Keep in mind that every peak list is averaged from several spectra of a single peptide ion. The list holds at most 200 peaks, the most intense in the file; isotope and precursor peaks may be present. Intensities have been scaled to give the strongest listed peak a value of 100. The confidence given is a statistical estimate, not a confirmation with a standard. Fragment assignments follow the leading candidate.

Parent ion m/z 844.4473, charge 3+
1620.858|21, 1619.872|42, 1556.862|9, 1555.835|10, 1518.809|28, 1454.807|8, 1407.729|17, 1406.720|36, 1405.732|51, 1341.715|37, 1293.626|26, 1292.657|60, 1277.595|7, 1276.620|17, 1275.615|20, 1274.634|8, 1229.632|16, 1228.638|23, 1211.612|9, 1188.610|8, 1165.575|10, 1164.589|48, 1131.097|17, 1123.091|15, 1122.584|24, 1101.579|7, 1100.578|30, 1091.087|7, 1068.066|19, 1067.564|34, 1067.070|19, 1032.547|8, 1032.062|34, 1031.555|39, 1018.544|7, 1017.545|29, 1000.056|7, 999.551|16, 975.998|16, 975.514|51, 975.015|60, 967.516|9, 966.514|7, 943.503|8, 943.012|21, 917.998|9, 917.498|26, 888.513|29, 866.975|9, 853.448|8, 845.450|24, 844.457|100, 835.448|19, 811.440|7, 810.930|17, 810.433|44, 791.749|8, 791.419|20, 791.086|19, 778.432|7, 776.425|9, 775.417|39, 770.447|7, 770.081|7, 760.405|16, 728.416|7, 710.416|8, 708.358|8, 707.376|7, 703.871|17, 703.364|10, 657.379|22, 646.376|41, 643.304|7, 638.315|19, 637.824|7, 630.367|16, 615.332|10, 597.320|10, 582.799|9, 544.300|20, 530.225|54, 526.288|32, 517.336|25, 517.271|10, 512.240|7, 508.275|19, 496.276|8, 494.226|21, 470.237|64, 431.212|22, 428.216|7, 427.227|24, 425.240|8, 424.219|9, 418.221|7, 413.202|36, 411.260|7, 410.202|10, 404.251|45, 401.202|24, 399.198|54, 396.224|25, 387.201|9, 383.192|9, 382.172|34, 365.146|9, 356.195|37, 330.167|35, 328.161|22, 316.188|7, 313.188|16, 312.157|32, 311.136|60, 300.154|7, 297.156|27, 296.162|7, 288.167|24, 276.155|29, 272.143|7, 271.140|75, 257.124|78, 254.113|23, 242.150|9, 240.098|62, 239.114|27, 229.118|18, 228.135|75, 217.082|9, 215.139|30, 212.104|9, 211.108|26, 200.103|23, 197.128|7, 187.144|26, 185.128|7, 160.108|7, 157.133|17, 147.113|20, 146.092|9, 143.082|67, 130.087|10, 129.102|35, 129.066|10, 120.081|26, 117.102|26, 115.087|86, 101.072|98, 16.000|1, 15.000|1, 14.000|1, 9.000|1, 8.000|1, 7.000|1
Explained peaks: [(101.072, "imm(Q)"), (115.087, "a1+"), (129.102, "y1-H2O+"), (130.087, "y1-NH3+"), (143.082, "b1+"), (147.113, "y1+"), (157.133, "internal-AI-CO"), (185.128, "internal-AI"), (187.144, "internal-TI-CO"), (197.128, "internal-TI-H2O"), (200.103, "internal-QA"), (215.139, "internal-TI"), (217.082, "internal-DT"), (229.118, "internal-ID"), (242.150, "internal-LQ"), (254.113, "b2-NH3+"), (257.124, "internal-QQ"), (271.140, "b2+"), (272.143, "b2+ iso1"), (276.155, "y2+"), (300.154, "internal-AID"), (312.157, "internal-IDT-H2O"), (313.188, "internal-QAI"), (316.188, "internal-TIT"), (328.161, "internal-QQA"), (330.167, "internal-IDT"), (382.172, "b3-NH3+"), (399.198, "b3+"), (401.202, "internal-AIDT"), (404.251, "y3+"), (428.216, "internal-QAID"), (431.212, "internal-DTIT"), (470.237, "b4+"), (517.336, "y4+"), (582.799, "y9++"), (637.824, "y10-H2O++"), (638.315, "y10-NH3++"), (646.376, "y5+"), (703.364, "y11++"), (703.871, "y11++ iso1"), (775.417, "y6+"), (776.425, "y6+ iso1"), (778.432, "y13-CH4SO++"), (810.433, "y13++"), (810.930, "y13++ iso1"), (811.440, "y13++ iso2"), (844.457, "parent+++"), (866.975, "y14++"), (888.513, "y7+"), (917.498, "y15++"), (917.998, "y15++ iso1"), (943.012, "y16-CH4SO++"), (943.503, "y16-CH4SO++ iso1"), (966.514, "y16-NH3++"), (975.015, "y16++"), (975.514, "y16++ iso1"), (999.551, "y8-H2O+"), (1017.545, "y8+"), (1018.544, "y8+ iso1"), (1031.555, "y17++"), (1032.062, "y17++ iso1"), (1032.547, "y17++ iso2"), (1067.070, "y18++"), (1067.564, "y18++ iso1"), (1068.066, "y18++ iso2"), (1100.578, "y9-CH4SO+"), (1101.579, "y9-CH4SO+ iso1"), (1122.584, "y19-NH3++"), (1123.091, "y19-NH3++ iso1"), (1131.097, "y19++"), (1164.589, "y9+"), (1165.575, "y9+ iso1"), (1228.638, "y10-CH4SO+"), (1229.632, "y10-CH4SO+ iso1"), (1274.634, "y10-H2O+"), (1275.615, "y10-NH3+"), (1276.620, "y10-NH3+ iso1"), (1292.657, "y10+"), (1341.715, "y11-CH4SO+"), (1405.732, "y11+"), (1406.720, "y11+ iso1"), (1407.729, "y11+ iso2"), (1454.807, "y12-CH4SO+"), (1518.809, "y12+"), (1619.872, "y13+"), (1620.858, "y13+ iso1")]
Potential peptides: {"[Carbamyl]-VQQAIDTITLLQM[Oxidation]EIEELKEK": 0.99}
Elemental formula: C109H187N27O39S
Bond coverage: 20 of 20
From protein: Cell division protein ZapB (zapB, P0AF36)
Protein's organism: Escherichia coli

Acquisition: Species: Escherichia coli. The method of fragmentation was HCD.